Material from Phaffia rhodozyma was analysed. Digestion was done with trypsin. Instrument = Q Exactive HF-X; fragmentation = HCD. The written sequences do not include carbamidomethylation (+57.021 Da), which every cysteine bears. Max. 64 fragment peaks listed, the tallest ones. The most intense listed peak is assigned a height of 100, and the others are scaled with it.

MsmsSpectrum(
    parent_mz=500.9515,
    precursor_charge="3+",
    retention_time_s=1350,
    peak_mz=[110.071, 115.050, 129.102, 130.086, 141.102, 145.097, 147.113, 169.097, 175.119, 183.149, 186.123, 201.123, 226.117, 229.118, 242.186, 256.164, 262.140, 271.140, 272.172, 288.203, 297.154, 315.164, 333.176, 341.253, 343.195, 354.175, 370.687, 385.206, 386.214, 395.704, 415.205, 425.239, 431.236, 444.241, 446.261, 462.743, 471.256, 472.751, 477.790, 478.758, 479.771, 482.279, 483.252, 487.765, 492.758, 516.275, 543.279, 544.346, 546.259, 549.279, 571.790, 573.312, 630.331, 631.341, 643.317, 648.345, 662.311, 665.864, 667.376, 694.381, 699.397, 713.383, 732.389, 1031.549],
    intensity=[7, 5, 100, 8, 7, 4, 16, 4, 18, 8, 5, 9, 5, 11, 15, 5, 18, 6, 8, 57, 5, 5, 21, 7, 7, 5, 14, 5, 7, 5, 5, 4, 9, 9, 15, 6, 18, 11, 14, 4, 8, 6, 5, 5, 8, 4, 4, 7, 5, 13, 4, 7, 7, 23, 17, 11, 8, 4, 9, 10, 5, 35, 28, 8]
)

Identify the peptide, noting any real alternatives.
IKVEGK(+114.04)TGQLADK (secure)

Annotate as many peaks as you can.
  129.102 y1-H2O
  732.389 y7
  631.341 y6
  333.176 y3
  262.140 y2
  147.113 y1
  446.261 y4
  242.186 b2
  694.381 y12(2+)
  1031.549 y9
  130.086 y1-NH3
  341.253 b3
  630.331 y11(2+)
  487.765 y8(2+)
  315.164 y3-H2O
  571.790 y10-H2O(2+)
  516.275 y9(2+)
  478.758 y8-H2O(2+)

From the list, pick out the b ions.
b2 and b3.